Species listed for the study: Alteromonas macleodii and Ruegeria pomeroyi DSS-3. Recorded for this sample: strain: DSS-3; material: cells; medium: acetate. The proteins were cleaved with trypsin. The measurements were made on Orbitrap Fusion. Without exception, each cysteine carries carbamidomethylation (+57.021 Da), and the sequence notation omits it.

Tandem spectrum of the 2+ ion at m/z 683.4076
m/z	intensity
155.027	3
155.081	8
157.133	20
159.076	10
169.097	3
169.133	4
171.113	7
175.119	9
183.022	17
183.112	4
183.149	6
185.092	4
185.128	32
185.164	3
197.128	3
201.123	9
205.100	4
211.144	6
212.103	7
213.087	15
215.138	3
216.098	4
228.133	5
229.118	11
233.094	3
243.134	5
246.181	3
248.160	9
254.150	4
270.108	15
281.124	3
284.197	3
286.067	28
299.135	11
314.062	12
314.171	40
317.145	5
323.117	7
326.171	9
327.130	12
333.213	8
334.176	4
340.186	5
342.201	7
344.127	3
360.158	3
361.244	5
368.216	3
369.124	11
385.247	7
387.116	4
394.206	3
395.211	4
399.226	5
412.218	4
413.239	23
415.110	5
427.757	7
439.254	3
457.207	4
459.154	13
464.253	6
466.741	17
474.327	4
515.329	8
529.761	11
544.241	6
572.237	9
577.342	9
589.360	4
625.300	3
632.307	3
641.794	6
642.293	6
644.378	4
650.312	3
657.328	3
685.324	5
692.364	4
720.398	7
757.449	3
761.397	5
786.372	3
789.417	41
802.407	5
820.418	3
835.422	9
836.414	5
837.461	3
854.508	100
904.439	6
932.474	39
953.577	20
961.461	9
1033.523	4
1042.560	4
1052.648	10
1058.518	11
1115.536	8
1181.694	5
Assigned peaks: 854.51 -> y7, 314.17 -> b3, 185.13 -> b2, 413.24 -> b4, 953.58 -> y8, 157.13 -> a2, 1052.65 -> y9, 175.12 -> y1, 515.33 -> y4, 385.25 -> a4, 342.20 -> internal LEV, 427.76 -> y7^2, 340.19 -> internal PLE, 1181.69 -> y10, 644.38 -> y5, 757.45 -> y6, 439.25 -> internal VPLE
Top candidate: ALEVVPLEVLQR [confident, 99%]
Monoisotopic mass: 1364.8028 Da | From protein: DUF2237 domain-containing protein (SPO0809, Q5LV93) | Position in protein: 108-119 | Species: Ruegeria pomeroyi | Precursor neutral mass: 1364.801 Da | Residues whose order the peaks leave open: A1-L2, V9-Q11
Apparently also in the isolation window: SAGTIYGLGLGPGDPDLMSVK, charge 3, m/z 683.35; its peaks: 159.08 -> b2, 216.10 -> b3, 246.18 -> y2, 317.15 -> b4, 333.21 -> y3, 464.25 -> y4, 650.31 -> b7, 692.36 -> y6, 789.42 -> y7, 820.42 -> b9, 904.44 -> y8, 961.46 -> y9, 1058.52 -> y10, 1115.54 -> y11